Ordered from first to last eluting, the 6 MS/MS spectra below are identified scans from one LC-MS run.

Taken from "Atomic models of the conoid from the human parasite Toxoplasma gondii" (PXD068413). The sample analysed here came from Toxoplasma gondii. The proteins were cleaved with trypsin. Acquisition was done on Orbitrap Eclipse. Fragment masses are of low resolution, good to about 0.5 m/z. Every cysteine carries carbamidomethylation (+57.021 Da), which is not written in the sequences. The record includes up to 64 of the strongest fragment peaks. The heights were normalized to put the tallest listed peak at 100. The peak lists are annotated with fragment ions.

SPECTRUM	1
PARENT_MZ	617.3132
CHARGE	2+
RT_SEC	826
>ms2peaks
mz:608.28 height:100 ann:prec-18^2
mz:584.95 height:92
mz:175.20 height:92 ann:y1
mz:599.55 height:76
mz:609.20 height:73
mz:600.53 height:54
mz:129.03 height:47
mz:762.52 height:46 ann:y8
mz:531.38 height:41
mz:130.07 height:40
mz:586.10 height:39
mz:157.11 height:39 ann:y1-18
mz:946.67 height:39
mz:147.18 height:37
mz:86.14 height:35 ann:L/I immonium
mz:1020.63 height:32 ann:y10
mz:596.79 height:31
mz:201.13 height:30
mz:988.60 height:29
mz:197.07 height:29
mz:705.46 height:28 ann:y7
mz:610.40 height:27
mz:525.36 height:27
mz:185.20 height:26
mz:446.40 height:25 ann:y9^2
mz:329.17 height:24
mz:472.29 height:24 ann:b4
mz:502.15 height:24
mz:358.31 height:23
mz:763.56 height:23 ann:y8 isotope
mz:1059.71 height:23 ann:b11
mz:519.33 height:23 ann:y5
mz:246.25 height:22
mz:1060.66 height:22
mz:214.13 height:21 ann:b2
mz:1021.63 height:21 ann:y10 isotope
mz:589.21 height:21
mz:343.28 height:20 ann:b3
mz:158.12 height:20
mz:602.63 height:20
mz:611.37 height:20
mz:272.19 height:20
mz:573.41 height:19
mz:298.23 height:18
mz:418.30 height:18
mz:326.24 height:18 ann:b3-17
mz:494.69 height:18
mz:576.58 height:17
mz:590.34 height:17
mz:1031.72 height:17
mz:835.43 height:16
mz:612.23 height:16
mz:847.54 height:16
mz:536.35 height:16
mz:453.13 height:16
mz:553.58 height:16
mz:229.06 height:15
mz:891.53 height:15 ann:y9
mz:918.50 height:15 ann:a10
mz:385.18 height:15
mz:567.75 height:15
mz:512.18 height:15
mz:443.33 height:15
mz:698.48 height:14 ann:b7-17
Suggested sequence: GREEGSVSSGLR (very high, 99%)
Matched intensity: 33%; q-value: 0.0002; Protein match: Ribosomal L1p/L10e family protein (TGRH88_053730, A0A7J6JZQ0); Protein positions: 16-27

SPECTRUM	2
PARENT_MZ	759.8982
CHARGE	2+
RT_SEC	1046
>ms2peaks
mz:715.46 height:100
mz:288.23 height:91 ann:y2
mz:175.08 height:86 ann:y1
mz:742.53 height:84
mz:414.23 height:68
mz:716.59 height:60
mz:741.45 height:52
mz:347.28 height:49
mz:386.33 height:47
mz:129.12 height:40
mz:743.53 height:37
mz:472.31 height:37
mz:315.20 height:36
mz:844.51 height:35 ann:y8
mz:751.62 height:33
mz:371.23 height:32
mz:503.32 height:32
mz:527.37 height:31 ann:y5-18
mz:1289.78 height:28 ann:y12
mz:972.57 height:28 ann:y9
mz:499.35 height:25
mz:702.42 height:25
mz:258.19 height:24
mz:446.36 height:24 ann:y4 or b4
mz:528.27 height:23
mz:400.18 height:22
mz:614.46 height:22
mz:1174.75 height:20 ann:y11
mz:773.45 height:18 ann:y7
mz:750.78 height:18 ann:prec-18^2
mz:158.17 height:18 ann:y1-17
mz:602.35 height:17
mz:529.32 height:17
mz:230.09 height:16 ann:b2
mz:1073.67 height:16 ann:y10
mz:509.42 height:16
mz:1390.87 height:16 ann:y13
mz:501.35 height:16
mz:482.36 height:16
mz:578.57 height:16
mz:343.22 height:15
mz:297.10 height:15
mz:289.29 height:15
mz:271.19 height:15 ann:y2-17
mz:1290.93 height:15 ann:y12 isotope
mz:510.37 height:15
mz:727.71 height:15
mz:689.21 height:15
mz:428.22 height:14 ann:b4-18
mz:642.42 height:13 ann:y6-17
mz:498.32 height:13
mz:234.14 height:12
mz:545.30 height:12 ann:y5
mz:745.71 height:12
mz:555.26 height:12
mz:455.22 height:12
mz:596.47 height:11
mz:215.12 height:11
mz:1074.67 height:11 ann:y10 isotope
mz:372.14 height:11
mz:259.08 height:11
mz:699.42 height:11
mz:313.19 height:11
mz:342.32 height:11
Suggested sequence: KTDTTQANNVASLR (very high, 99%)
Matched intensity: 31%; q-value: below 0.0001; Protein match: Clu domain-containing protein (TGME49_240380, S8F7I2); Protein positions: 3989-4002

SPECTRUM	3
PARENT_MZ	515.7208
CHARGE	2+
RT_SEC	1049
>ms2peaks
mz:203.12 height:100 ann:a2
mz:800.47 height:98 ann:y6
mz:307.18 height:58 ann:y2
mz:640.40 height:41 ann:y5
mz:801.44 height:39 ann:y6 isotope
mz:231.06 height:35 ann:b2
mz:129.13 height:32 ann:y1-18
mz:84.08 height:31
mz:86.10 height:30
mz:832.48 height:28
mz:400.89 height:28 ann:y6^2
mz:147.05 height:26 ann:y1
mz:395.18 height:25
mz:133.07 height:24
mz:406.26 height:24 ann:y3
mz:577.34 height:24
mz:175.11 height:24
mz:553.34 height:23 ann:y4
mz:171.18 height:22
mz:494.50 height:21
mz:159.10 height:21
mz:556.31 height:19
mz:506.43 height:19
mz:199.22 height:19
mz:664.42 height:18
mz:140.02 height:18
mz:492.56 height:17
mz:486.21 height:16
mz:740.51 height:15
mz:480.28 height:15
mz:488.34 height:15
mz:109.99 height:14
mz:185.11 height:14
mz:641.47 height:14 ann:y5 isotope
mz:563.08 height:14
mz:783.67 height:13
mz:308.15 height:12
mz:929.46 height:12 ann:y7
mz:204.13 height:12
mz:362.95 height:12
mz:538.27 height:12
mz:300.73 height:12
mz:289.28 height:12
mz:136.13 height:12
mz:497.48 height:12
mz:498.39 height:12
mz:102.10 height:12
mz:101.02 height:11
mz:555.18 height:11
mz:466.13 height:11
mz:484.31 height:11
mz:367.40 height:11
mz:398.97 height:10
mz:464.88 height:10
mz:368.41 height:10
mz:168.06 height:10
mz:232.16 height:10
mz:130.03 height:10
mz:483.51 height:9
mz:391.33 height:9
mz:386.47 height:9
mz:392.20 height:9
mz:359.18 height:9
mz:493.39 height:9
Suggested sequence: TECSFVCK (very high, 99%)
Matched intensity: 41%; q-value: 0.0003; Protein match: Bax inhibitor 1, related protein (TGME49_255895, S8F3E8); Protein positions: 449-456

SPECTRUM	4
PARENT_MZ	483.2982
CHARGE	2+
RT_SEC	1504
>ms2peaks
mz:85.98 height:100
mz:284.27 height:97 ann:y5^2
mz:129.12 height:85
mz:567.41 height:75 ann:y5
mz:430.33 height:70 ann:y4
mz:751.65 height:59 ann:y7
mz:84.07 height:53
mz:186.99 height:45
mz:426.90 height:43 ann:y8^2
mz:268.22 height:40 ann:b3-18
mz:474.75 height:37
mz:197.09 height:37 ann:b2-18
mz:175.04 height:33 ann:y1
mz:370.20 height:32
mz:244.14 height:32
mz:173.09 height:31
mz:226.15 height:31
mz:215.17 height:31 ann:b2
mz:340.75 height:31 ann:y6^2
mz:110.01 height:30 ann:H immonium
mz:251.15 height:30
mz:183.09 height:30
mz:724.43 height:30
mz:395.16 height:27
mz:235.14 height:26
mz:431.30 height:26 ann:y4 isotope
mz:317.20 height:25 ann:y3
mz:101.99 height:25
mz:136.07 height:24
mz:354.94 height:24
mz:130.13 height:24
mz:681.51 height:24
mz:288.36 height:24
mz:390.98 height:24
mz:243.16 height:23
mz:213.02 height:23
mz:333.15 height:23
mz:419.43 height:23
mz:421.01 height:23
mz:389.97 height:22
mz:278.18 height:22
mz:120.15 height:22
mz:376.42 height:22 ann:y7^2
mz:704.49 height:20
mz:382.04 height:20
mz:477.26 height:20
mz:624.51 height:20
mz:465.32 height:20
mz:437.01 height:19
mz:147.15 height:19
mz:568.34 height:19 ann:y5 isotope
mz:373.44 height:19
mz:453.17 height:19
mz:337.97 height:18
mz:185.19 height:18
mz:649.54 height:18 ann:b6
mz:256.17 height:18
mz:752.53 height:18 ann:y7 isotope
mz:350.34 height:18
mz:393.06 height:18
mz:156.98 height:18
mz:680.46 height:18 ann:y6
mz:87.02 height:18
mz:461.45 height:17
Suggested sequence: LTALHIAAR (very high, 99%)
Matched intensity: 36%; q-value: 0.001; Protein match: Endoplasmic reticulum oxidoreductin, putative (TGME49_300380, S8G1J8); Protein positions: 490-498

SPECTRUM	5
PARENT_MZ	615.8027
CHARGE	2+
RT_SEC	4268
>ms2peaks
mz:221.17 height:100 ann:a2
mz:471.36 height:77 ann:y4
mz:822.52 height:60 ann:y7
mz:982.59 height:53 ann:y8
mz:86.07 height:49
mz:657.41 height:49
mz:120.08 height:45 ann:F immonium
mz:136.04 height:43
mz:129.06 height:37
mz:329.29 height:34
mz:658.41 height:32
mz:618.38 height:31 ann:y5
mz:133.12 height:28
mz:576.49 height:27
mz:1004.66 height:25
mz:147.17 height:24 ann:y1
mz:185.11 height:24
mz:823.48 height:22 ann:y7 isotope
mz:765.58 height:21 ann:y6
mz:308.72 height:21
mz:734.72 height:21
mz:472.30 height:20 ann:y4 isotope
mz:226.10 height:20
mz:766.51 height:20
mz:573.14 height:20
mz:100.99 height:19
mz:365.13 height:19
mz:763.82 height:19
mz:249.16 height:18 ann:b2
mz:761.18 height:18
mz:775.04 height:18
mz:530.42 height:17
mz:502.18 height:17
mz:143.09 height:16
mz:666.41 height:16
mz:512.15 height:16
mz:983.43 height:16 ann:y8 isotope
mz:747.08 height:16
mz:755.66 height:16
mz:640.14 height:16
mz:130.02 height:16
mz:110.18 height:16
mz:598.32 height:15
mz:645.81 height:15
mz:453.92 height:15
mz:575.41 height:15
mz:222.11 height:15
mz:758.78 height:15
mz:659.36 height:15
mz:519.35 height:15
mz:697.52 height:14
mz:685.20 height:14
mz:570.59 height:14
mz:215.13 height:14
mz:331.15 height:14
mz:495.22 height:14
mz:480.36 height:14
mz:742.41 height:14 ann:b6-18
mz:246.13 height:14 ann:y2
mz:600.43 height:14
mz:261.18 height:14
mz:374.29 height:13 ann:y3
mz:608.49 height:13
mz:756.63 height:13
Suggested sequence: TFCGFFPQVK (very high, 99%)
Matched intensity: 35%; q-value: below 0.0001; Protein match: Clu domain-containing protein (TGME49_240380, S8F7I2); Protein positions: 4003-4012

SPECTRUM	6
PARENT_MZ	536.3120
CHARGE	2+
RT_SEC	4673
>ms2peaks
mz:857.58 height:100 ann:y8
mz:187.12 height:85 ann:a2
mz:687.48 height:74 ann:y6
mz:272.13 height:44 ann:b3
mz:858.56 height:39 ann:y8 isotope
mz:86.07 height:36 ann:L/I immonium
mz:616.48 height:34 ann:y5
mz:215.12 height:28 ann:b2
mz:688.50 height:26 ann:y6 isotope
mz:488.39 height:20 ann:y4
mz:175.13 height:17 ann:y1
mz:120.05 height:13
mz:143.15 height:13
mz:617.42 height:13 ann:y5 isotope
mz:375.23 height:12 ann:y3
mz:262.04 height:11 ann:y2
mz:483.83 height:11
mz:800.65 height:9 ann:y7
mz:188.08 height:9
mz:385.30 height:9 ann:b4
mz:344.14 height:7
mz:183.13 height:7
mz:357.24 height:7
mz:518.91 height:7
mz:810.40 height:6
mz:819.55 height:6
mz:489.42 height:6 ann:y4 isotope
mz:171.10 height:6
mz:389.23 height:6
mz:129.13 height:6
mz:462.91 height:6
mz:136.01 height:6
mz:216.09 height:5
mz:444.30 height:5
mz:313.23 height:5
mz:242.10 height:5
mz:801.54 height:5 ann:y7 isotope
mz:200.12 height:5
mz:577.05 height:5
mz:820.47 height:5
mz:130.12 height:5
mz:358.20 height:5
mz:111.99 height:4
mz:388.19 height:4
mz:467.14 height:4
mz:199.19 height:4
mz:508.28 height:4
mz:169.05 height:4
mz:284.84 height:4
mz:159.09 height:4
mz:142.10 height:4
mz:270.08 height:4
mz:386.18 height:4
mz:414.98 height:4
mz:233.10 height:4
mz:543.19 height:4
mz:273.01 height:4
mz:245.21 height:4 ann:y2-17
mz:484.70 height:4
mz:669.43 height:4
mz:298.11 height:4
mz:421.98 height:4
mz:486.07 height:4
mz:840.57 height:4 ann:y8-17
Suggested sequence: DVGLAQLLSR (very high, 99%)
Matched intensity: 70%; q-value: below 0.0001; Protein match: Kinesin motor domain-containing protein (TGME49_201230, S8F9P8); Protein positions: 921-930